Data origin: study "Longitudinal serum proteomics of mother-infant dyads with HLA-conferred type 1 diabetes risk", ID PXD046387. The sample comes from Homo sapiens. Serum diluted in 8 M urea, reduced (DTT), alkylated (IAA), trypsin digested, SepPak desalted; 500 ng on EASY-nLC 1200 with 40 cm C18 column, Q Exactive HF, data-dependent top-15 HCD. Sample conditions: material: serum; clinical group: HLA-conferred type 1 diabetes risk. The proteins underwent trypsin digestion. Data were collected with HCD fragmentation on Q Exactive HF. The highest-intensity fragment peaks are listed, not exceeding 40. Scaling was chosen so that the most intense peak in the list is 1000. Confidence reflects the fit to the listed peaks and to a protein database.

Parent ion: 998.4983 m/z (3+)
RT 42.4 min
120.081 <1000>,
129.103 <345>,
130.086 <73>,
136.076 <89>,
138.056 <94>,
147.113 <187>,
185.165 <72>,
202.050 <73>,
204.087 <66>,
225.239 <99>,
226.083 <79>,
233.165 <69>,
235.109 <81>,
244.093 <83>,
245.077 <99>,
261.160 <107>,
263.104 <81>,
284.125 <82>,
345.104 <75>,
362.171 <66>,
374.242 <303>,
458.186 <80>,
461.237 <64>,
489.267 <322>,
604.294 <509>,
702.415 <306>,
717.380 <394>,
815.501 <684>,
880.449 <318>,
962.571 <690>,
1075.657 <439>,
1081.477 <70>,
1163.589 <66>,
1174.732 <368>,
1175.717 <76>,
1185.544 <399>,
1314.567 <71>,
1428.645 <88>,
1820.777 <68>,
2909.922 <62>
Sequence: KLEFALLFLVFDENESW[Dioxidation]YLDDNIK
Match confidence: very likely, 90%
Mods: dioxidation on W17; Elemental formula: C141H205N29O43; Error: -0.5 ppm; Matched intensity: 91%; Source protein: Ceruloplasmin (CP, P00450); Protein's organism: Homo sapiens; Observed mass: 2992.473 Da; Order not shown by the fragments: K1-L6, F11-E13, S16-W17, N22-I23
Ions assigned: imm F at 120.081 | y1-H2O at 129.103 | y1-NH3 at 130.086 | imm Y at 136.076 | y1 at 147.113 | EN-H2O internal at 226.083 | LF-CO internal at 233.165 | FD-CO internal at 235.109 | EN internal at 244.093 | DE internal at 245.077 | LF internal at 261.160 | FD internal at 263.104 | DDN internal at 345.104 | VFD internal at 362.171 | y3 at 374.242 | LDDN internal at 458.186 | LEFA internal at 461.237 | y4 at 489.267 | y5 at 604.294 | b6 at 702.415 | y6 at 717.380 | b7 at 815.501 | y7 at 880.449 | b8 at 962.571 | b9 at 1075.657 | y8-NH3 at 1081.477 | b10 at 1174.732 | y9 at 1185.544 | y10 at 1314.567 | y11 at 1428.645